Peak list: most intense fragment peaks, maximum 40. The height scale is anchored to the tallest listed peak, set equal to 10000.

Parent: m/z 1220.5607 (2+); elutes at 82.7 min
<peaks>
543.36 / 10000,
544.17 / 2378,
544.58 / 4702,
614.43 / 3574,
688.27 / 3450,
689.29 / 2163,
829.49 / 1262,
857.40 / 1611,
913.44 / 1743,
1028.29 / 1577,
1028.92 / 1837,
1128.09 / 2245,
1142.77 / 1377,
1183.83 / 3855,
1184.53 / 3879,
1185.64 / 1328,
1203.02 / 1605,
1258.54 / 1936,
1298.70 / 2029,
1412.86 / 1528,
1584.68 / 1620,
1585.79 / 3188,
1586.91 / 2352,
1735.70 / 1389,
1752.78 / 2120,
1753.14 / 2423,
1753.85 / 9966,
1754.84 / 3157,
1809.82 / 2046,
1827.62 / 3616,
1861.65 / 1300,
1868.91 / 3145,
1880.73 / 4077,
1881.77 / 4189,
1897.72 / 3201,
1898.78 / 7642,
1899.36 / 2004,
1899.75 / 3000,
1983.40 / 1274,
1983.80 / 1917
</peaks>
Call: VSEAADDPAGDDNPEETLAPSIVK
Confidence in the match: very likely, 90%
Mods: none; Molecular formula: C102H162N26O43; Monoisotopic mass: 2439.1289 Da; Precursor mass error: -9.0 ppm; Explained intensity: 40%; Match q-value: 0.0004; From protein: Uncharacterized protein (AB1Y20_014450, A0AB34IGC9); Precursor neutral mass: 2439.107 Da; Order not shown by the fragments: V1-D7, P8-A9, D12-N13, P14-L18, P20-K24
Peak assignments:
y_5: 543.36
y_5 13C: 544.17
y_6: 614.43
b_7: 688.27
b_10: 913.44
b_11: 1028.29
y_11: 1183.83
y_13: 1412.86
y_15: 1584.68
y_17-NH3: 1735.70
y_17: 1753.14
b_18-NH3: 1809.82
b_19-NH3: 1880.73
b_19-NH3 13C: 1881.77
b_19: 1897.72

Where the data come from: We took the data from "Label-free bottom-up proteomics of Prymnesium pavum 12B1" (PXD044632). Organism: Prymnesium parvum. Digestion of the proteins employed trypsin. The measurements used Orbitrap Fusion as the mass spectrometer and CID for fragmentation. Expect fragment mass errors of up to 0.5 m/z.